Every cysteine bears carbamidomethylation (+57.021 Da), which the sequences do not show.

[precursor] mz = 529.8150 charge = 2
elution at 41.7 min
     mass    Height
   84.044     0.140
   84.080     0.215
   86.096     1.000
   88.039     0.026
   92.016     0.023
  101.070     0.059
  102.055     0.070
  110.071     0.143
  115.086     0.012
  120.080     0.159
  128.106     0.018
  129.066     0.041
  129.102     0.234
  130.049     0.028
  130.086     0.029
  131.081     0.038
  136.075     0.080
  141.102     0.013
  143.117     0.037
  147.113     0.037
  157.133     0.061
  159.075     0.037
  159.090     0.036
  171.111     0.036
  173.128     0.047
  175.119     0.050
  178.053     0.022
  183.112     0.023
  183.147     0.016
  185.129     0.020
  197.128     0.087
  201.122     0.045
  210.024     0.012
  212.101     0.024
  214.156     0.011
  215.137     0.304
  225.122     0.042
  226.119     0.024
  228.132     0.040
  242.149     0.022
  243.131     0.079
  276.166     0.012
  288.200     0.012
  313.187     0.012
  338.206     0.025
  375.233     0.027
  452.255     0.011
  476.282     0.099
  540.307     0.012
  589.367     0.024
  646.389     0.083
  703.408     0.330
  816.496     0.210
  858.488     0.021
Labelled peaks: 84.04 immonium E-H2O | 86.10 immonium L/I | 102.06 a1 | 143.12 int LG-CO | 171.11 int LG | 173.13 int TV-CO | 175.12 y1 | 183.11 int TV-H2O | 201.12 int TV | 215.14 a2 | 225.12 b2-H2O | 228.13 int LGG | 243.13 b2 | 276.17 y2 | 338.21 b3-H2O | 375.23 y3 | 452.26 b5-H2O | 476.28 y4 | 589.37 y5 | 646.39 y6 | 703.41 y7 | 816.50 y8
Interpretation: EILGGLTVTR (0.99)
PTMs: none | Chemical formula: C46H83N13O15 | Calculated mass: 1057.6132 Da | Explained intensity: 63% | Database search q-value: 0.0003 | Source protein: Far upstream element (FUSE) binding protein 3 (Fubp3, Q3TIX6) | Protein positions: 328-337 | Organism: Mus musculus | Precursor neutral mass: 1057.615 Da | Stretches of unproven order: E1-I2

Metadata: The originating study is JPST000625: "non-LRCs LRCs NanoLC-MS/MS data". Taxonomy: Mus musculus. Sample conditions: material: neural progenitor cells (CD133+CD24–), lateral ganglionic eminence; genotype: Tet-on H2B-GFP transgenic; treatment: doxycycline pulse at E9.5; time: embryonic day 17.5. Enzymatic digestion was performed using trypsin. Acquisition was done on Q Exactive.